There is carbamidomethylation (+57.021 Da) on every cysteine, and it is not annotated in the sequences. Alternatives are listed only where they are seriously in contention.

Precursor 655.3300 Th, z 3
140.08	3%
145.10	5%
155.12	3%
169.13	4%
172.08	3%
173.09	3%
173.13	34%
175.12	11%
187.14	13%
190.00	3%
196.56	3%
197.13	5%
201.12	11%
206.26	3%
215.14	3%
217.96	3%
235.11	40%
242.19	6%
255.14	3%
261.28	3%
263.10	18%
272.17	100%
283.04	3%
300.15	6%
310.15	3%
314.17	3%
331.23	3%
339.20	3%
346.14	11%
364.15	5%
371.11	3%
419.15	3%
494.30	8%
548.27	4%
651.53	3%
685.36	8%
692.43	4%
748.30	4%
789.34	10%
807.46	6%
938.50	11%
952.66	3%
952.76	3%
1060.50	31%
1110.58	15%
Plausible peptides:
#1 DFTIADLKPYDGLQDPR (highly likely, 90%)
Formula: C88H134N22O29 | Error: -0.3 ppm | Intensity explained: 61% | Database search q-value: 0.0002 | Order not fixed by the main ion series: D1-F2, I4-A5, D6-K8, P9-D11, G12-D15
Fragment ions: 175.12 [y1], 187.14 [int. TI-CO], 197.13 [int. TI-H2O], 215.14 [int. TI], 235.11 [a2], 242.19 [int. LK], 255.14 [y2-NH3], 263.10 [b2], 272.17 [y2], 300.15 [int. IAD], 346.14 [b3-H2O], 364.15 [b3], 548.27 [b5], 685.36 [y6], 1060.50 [y9]
Probably co-isolated: TVTAMDVVYALK/2 at m/z 655.85, with 201.12 [b2], 331.23 [y3], 494.30 [y4], 692.43 [y6], 807.46 [y7], 938.50 [y8], 1110.58 [y10]

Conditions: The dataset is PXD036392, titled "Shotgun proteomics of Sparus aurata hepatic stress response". The sample was prepared from Sparus aurata. Recorded for this sample: material: liver; trial: overcrowding; time: 54 days. Protease used: trypsin. Data acquired on Q Exactive.